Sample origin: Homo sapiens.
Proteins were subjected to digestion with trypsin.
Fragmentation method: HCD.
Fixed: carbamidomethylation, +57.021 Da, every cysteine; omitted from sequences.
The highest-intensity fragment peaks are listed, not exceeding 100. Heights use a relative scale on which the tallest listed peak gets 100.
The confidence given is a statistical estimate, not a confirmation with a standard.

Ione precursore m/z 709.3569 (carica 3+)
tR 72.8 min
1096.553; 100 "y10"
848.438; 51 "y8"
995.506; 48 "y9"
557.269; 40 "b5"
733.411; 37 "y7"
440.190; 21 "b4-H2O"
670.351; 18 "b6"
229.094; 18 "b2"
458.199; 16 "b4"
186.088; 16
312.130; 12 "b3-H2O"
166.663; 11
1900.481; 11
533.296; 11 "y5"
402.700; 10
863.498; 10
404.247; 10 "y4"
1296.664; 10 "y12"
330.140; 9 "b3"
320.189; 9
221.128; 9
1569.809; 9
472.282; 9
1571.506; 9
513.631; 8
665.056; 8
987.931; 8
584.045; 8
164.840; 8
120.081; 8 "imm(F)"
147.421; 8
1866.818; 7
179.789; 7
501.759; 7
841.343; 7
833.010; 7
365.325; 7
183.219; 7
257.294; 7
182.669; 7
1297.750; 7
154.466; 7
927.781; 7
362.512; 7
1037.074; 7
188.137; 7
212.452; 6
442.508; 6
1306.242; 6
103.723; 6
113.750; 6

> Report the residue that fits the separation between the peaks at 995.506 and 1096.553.
Here the gap is 101.047, a match for threonine (T) with its residue mass of 101.048.

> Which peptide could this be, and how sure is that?
  (carb)-GQTQVLCTVTFDSLESGIK, 99%

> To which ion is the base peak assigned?
The annotation at m/z 1096.553 is y10, which stands for the last 10 residues (TFDSLESGIK), charge 1+.

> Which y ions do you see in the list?
y4, y5, y7, y8, y9, y10 and y12.

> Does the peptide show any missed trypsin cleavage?
None.

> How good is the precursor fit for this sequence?
Computed m/z 709.3527, giving +6.0 ppm error.